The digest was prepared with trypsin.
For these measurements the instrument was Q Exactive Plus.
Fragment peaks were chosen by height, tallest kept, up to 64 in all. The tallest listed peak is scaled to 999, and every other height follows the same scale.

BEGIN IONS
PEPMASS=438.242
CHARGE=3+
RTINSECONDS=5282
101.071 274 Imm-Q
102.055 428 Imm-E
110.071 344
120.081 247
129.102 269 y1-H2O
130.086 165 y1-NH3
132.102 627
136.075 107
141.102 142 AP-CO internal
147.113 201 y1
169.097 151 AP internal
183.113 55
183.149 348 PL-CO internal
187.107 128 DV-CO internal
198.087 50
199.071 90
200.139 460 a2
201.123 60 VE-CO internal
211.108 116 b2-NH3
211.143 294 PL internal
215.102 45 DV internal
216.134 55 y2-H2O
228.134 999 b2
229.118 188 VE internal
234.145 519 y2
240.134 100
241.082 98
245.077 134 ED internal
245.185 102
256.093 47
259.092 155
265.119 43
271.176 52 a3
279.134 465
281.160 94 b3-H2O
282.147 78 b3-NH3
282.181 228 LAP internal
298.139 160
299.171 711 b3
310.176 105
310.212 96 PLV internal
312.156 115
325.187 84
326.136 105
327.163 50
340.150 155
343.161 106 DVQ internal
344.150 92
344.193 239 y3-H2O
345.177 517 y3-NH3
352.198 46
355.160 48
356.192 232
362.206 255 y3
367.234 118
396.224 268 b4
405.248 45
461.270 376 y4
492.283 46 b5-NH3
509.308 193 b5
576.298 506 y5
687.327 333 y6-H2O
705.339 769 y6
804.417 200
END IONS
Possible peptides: {"NLAPLVEDVQSK": 0.99}
Calculated monoisotopic mass: 1311.7034 Da | Explained intensity: 71% | Bond coverage: 10 of 11 | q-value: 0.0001 | Neutral mass: 1311.704 Da | Stretches of unproven order: N1-L2